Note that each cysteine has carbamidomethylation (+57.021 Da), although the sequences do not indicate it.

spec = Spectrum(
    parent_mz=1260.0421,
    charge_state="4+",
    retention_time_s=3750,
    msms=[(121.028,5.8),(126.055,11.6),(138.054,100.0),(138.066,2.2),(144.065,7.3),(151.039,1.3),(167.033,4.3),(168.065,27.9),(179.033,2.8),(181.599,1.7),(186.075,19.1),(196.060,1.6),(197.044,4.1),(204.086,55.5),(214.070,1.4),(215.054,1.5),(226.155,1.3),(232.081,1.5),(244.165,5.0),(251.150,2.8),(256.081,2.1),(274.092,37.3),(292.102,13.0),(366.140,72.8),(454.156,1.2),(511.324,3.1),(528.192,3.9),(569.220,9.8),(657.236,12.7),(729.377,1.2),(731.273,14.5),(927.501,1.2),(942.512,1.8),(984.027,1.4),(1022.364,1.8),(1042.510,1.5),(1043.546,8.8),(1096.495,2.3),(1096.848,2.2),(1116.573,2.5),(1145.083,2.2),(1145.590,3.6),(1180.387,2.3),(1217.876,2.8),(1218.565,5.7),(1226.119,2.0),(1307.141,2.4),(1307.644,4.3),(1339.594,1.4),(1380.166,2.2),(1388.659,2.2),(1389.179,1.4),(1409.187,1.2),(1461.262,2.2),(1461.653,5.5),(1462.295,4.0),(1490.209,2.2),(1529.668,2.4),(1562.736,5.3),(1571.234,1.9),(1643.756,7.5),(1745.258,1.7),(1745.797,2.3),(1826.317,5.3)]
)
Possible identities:
#1 LHINHNNLTESVGPLPK plus an N-glycan near 3153 Da; its composition is open, taking the precursor as the M+1 isotope peak (confidence 90%)
Marked peaks: 138.054 (oxonium HexNAc fragment), 366.140 (oxonium HexHexNAc), 204.086 (oxonium HexNAc), 274.092 (oxonium NeuAc-H2O), 168.065 (oxonium HexNAc-2H2O), 186.075 (oxonium HexNAc-H2O), 292.102 (oxonium NeuAc), 657.236 (oxonium HexHexNAcNeuAc), 1043.546 (Y1^2+), 144.065 (oxonium HexNAc fragment), 244.165 (y2), 1307.644 (Y4^2+ 13C), 528.192 (oxonium Hex2HexNAc), 1145.590 (Y2^2+ 13C), 511.324 (y5), 251.150 (b2), 1116.573 (Y1+Fuc^2+), 1307.141 (Y4^2+), 1145.083 (Y2^2+), 1226.119 (Y3^2+), 226.155 (y2-H2O), 729.377 (b6)

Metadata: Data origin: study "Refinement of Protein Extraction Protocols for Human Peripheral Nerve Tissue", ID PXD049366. This sample is of Homo sapiens origin. Methods study comparing protein extraction protocols for fresh-frozen human sural nerve tissue: 8 M urea versus RIPA buffer, homogenised by Bioruptor sonication or Bullet Blender, plus a combined RIPA-then-urea Bullet Blender protocol. The combined protocol was also applied to different tissue amounts (0.6 to 10 mg) from the same nerve to find the minimum input giving consistent protein identification. Sample conditions: material: sural nerve tissue, fresh frozen; extract: RIPA buffer then 8 M urea, Bullet Blender; dose: 4700 µg tissue. The peptides come from proteins digested with trypsin. Which instrument and fragmentation? Orbitrap Eclipse and HCD.